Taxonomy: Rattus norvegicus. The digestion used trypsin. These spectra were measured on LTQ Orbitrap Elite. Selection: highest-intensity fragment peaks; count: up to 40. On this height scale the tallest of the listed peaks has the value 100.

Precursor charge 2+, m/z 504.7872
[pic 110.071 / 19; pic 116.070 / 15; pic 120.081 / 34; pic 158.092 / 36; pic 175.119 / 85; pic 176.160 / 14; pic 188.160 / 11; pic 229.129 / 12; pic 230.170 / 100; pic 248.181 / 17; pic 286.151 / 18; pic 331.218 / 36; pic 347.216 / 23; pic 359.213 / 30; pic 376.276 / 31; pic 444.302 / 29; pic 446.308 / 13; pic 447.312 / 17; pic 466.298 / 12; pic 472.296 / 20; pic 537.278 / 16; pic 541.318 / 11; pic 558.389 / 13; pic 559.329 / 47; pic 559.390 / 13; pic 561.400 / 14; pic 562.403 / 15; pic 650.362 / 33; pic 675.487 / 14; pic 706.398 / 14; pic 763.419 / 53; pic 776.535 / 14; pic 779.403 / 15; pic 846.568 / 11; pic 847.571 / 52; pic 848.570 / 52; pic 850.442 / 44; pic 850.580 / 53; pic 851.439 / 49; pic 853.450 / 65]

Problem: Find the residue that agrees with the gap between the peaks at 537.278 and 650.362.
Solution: The difference is 113.084, which corresponds to leucine or isoleucine (L/I), residue mass 113.084.

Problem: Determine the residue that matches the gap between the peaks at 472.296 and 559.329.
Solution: With a residue mass of 87.032, serine (S) matches the gap of 87.033.

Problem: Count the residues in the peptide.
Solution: It contains 7 residues.

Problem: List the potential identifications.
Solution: (+229.16)-ELSFGAR (prob. 0.99)

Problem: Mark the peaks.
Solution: 120.08: F immonium, 158.09: y1-NH3, 175.12: y1, 229.13: y2-NH3, 230.17: tag ion, 286.15: y3-NH3, 331.22: a1, 359.21: b1, 444.30: a2, 472.30: b2, 537.28: y5, 541.32: b3-H2O, 559.33: b3, 650.36: y6, 706.40: b4, 763.42: b5

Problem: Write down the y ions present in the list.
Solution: y1, y5 and y6.